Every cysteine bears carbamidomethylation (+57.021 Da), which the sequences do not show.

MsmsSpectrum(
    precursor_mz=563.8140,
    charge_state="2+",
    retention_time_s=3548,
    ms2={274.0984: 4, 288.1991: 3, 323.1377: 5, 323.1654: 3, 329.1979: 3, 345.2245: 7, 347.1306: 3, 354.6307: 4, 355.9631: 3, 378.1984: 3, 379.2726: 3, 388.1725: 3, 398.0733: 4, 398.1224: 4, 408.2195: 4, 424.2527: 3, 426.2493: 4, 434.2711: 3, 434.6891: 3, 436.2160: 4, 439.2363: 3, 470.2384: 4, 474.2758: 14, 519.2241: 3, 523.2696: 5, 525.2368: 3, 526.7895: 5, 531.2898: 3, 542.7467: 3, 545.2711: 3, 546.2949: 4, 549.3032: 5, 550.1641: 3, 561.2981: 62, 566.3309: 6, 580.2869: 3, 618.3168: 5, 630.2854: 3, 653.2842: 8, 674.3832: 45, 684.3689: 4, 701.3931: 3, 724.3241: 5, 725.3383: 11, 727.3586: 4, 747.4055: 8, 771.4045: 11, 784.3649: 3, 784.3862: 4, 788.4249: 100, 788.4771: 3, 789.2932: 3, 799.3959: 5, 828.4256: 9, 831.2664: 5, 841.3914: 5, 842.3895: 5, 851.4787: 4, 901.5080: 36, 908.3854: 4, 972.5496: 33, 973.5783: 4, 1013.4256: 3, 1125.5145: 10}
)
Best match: GPALNISEGIR
Confidence in the match: 99%
Mods: none
Chemical formula: C48H83N15O16
Calculated mass: 1125.6142 Da
Error: -0.7 ppm
Share of listed intensity explained: 58%
Bond coverage: 7 of 10
Protein: Vigilin 1 (vgl1, O59810)
Location: 466-476
Organism: Schizosaccharomyces pombe
Order not fixed by the main ion series: G1-P2, S7-E8, I10-R11
Assignments: y2 at 288.1991, y3 at 345.2245, y5 at 561.2981, y6 at 674.3832, y7 at 788.4249, y8 at 901.5080, y9 at 972.5496, b6 at 566.3309, y7-NH3 at 771.4045, y10-NH3²⁺ at 526.7895, b5-NH3 at 436.2160, b6-NH3 at 549.3032

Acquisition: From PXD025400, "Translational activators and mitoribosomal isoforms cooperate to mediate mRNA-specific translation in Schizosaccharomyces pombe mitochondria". Species: Schizosaccharomyces pombe 927. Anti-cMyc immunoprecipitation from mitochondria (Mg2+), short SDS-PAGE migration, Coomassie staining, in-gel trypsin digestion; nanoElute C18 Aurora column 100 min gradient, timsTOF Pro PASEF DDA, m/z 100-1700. Recorded for this sample: material: mitochondria; extract: anti-cMyc immunoprecipitate. Proteins were cut into peptides with trypsin. Instrument: timsTOF Pro.